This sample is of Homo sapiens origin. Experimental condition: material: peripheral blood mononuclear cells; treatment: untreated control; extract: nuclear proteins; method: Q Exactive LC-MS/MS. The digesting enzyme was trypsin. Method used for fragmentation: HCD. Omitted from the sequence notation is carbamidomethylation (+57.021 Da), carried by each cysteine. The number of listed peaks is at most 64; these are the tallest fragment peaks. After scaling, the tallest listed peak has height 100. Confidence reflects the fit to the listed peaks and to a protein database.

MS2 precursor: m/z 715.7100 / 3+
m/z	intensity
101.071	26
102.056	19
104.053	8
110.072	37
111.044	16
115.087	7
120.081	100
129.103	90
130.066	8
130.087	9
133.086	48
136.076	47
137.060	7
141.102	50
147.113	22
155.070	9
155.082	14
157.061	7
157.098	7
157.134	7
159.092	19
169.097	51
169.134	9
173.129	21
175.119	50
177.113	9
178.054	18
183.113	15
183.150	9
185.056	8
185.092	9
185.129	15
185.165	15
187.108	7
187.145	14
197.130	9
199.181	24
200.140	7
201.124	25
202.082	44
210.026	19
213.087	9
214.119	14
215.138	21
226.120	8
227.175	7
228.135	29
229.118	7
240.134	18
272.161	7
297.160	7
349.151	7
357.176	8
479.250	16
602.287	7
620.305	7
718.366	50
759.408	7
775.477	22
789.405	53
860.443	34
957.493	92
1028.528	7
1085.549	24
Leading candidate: SNFSLAILN(+0.98)VGAPAAGMNAAVR [fairly high, 90%]
Formula: C93H153N27O29S
Theoretical neutral mass: 2144.1048 Da
Mass error: +1.6 ppm
Matched intensity: 41%
Source protein: ATP-dependent 6-phosphofructokinase, liver type (PFKL, P17858)
Position in protein: 398-419
Peaks accounted for:
- 104.053: M immonium
- 120.081: F immonium
- 175.119: y1
- 185.056: b2-NH3
- 202.082: b2
- 226.120: internal GAP
- 228.135: internal VGA
- 240.134: internal APA
- 272.161: internal SLA
- 349.151: b3
- 479.250: y10 2+
- 602.287: b6-H2O
- 620.305: b6
- 718.366: y7
- 789.405: y8
- 860.443: y9
- 957.493: y10
- 1028.528: y11
- 1085.549: y12